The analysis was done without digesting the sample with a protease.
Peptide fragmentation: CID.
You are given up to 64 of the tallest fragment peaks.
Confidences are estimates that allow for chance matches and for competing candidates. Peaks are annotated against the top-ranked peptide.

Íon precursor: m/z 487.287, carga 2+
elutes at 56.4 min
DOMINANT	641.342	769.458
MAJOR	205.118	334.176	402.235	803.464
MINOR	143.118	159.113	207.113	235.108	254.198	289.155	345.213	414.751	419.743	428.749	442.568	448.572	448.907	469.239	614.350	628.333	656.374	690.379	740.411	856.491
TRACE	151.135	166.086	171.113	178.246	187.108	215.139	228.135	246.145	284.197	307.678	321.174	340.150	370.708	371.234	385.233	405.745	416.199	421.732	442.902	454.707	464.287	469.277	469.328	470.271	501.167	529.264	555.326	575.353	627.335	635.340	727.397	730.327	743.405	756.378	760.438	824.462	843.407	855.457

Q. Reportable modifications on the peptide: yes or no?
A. No, there is none to report.

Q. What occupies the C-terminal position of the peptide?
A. Valine [V].

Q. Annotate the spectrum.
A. 205.118 is y2 +SV | 575.353 is y5 +RTI | 690.379 is y6 +D | 803.464 is y7 +L | 402.235 is y7²⁺ | 171.113 is b2 +GI | 284.197 is b3 +L | 555.326 is b5 +DR | 656.374 is b6 +T | 769.458 is b7 +I | 385.233 is b7²⁺ | 856.491 is b8 +S | 428.749 is b8²⁺ | 187.108 is y2-H2O | 419.743 is b8-H2O²⁺ | 143.118 is a2 | 215.139 is int(TI)

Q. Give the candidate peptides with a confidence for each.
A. GILDRTISV
Assignment confidence: very high, 99%

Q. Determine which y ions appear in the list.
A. y2, y5, y6 and y7.

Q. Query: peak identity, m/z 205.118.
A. The identity of the m/z 205.118 peak is y2: the last 2 residues (SV), charge 1+.

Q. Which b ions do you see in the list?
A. b2, b3, b5, b6, b7 and b8.

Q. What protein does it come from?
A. Sulfide:quinone oxidoreductase, mitochondrial (SQOR, Q9Y6N5), residues 354 to 362.